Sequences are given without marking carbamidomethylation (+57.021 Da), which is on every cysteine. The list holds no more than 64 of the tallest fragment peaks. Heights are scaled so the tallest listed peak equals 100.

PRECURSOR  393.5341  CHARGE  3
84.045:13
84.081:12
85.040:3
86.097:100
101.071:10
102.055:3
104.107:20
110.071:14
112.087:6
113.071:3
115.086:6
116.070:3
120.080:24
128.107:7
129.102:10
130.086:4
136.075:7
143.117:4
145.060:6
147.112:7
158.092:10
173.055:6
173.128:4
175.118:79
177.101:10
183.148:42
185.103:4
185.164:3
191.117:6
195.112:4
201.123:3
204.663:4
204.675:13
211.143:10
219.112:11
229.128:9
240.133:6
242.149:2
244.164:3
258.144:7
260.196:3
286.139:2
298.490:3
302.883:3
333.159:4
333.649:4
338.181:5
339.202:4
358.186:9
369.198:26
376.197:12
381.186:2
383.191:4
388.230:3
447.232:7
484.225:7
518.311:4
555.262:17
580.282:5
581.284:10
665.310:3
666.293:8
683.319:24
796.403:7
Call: N(+0.98)GLPIQADGHR, probability 98%
Mods: deamidation on N1; Formula: C49H79N17O17; Mass error: -3.0 ppm; Explained intensity: 64%; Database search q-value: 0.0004; Measured neutral mass: 1177.580 Da
Peaks accounted for: 175.12 -> y1, 369.20 -> y3, 185.10 -> y3^2, 484.23 -> y4, 555.26 -> y5, 683.32 -> y6, 796.40 -> y7, 447.23 -> y8^2, 298.49 -> y8^3, 173.06 -> b2, 286.14 -> b3, 383.19 -> b4, 158.09 -> y1-NH3, 665.31 -> y6-H2O, 666.29 -> y6-NH3, 333.16 -> y6-H2O^2, 333.65 -> y6-NH3^2, 145.06 -> a2, 258.14 -> a3, 183.15 -> int. LP-CO, 211.14 -> int. LP, 242.15 -> int. IQ, 339.20 -> int. PIQ, 84.05 -> Q-NH3 immonium, 86.10 -> L/I immonium, 101.07 -> Q immonium, 110.07 -> H immonium, 112.09 -> R-NH3 immonium

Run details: Source organism: Mus musculus. Sample details: genotype: wild type; treatment: anti-MCCA antibody pull-down. Protein cleavage by trypsin. The peptide ions were fragmented by HCD; the mass spectrometer was Q Exactive.